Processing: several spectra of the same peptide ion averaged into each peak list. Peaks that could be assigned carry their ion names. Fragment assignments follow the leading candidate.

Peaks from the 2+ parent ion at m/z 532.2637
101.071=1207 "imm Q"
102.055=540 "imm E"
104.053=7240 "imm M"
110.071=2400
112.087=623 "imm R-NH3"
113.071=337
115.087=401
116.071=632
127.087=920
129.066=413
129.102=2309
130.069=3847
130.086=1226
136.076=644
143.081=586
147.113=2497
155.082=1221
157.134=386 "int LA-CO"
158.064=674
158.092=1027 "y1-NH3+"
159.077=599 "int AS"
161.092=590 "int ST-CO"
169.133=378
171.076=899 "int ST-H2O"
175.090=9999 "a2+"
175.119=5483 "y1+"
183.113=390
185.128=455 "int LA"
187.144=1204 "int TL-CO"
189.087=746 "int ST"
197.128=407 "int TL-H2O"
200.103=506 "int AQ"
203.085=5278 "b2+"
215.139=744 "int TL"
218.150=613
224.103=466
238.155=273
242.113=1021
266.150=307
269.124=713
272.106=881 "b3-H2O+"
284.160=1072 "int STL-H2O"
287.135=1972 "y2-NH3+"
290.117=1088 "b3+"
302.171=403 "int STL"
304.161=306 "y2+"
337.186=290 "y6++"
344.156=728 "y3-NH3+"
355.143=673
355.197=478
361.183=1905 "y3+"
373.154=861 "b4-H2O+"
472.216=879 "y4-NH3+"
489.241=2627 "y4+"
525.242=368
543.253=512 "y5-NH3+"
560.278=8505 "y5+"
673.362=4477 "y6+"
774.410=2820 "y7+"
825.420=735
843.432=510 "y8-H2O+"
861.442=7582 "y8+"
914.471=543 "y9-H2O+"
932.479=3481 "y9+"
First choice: MASTLAQGER
Reliability: very strong, 99%
Modified residues: none
Molecular formula: C42H74N14O16S
Theoretical neutral mass: 1062.5128 Da
Cleavages seen: 9 of 9
Source protein: Integration host factor subunit beta (ihfB, P0A6Y1)
Protein positions: 33-42
Order not fixed by the main ion series: none

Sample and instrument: The sample originates from Escherichia coli. The experiment used HCD for fragmentation.